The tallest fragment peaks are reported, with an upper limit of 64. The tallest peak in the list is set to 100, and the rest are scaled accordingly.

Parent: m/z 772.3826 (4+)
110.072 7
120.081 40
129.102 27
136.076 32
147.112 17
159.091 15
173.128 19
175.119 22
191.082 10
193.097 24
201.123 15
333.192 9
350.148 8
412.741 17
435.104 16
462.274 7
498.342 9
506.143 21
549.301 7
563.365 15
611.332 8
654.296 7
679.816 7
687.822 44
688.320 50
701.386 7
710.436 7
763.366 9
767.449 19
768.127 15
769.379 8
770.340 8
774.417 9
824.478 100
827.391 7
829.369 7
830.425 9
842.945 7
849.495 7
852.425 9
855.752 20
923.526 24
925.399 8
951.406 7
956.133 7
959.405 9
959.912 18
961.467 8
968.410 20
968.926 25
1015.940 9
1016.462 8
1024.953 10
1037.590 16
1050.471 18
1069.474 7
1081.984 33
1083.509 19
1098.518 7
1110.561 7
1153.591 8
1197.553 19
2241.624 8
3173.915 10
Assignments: y1 175.119, y4 563.365, y5 710.436, y6 767.449, y7 824.478, y7²⁺ 412.741, y8²⁺ 462.274, y9 1037.590, y13²⁺ 774.417, y14²⁺ 842.945, y15³⁺ 611.332, y20²⁺ 1153.591, y20³⁺ 769.379, b17²⁺ 968.410, b18²⁺ 1024.953, b19²⁺ 1081.984, b17-H2O²⁺ 959.405, b17-NH3²⁺ 959.912, b18-H2O²⁺ 1015.940, b18-NH3²⁺ 1016.462, int. SI-CO 173.128, int. SI 201.123, int. YW 350.148, imm(H) 110.072, imm(F) 120.081, imm(Y) 136.076, imm(W) 159.091
Potential peptides: {"GGSTKYWSGNSEFHFYSINVGGFFKLR selected as M+1": 0.90}
Molecular formula: C145H201N37O39
Share of listed intensity explained: 48%
Taxon: Homo sapiens

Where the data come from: Organism(s): Homo sapiens. Proteolysis: trypsin. MS/MS fragmentation: HCD.